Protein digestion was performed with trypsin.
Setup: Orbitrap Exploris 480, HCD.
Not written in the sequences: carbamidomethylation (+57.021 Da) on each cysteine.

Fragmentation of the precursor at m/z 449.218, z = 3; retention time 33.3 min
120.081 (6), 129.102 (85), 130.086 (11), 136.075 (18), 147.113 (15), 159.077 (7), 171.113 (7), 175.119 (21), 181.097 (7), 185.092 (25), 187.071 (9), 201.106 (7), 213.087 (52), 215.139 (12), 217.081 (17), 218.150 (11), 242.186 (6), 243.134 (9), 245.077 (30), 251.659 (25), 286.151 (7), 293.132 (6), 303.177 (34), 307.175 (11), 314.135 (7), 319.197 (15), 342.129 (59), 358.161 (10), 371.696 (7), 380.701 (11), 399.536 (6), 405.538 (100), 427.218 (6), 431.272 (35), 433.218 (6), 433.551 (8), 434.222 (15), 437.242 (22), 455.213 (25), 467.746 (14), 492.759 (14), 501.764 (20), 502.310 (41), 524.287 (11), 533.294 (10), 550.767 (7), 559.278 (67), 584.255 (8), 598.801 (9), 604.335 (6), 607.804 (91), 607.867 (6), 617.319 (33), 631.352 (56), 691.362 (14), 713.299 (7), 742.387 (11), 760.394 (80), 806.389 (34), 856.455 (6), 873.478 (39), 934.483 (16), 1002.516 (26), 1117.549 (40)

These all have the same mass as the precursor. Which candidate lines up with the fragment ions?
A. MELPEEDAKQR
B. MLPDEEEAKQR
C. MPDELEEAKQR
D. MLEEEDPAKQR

C. Matched fragment ions of the b and y series: 6 for A, 9 for B, 15 for C and 6 for D.

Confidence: 99%
Peak assignments:
m/z 175.119: y1
m/z 303.177: y2
m/z 431.272: y3
m/z 502.310: y4
m/z 251.659: y4^2
m/z 631.352: y5
m/z 760.394: y6
m/z 380.701: y6^2
m/z 873.478: y7
m/z 437.242: y7^2
m/z 1002.516: y8
m/z 501.764: y8^2
m/z 1117.549: y9
m/z 559.278: y9^2
m/z 607.804: y10^2
m/z 405.538: y10^3
m/z 286.151: y2-NH3
m/z 307.175: y5-H2O^2
m/z 742.387: y6-H2O
m/z 371.696: y6-H2O^2
m/z 856.455: y7-NH3
m/z 492.759: y8-H2O^2
m/z 550.767: y9-NH3^2
m/z 598.801: y10-H2O^2
m/z 201.106: a2
m/z 185.092: internal PD-CO
m/z 213.087: internal PD
m/z 215.139: internal EL-CO
m/z 217.081: internal DE-CO
m/z 243.134: internal EL
m/z 245.077: internal DE
m/z 342.129: internal PDE
m/z 358.161: internal DEL
m/z 455.213: internal PDEL
m/z 584.255: internal PDELE
m/z 713.299: internal PDELEE
Likely interfering peptide: IGELKDSAVDTAK, 3+, precursor 449.58. Ions: y1 147.113, b2 171.113, y2 218.150, y3 319.197, y4 434.222, y5 533.294, y7 691.362, y8 806.389, y9 934.483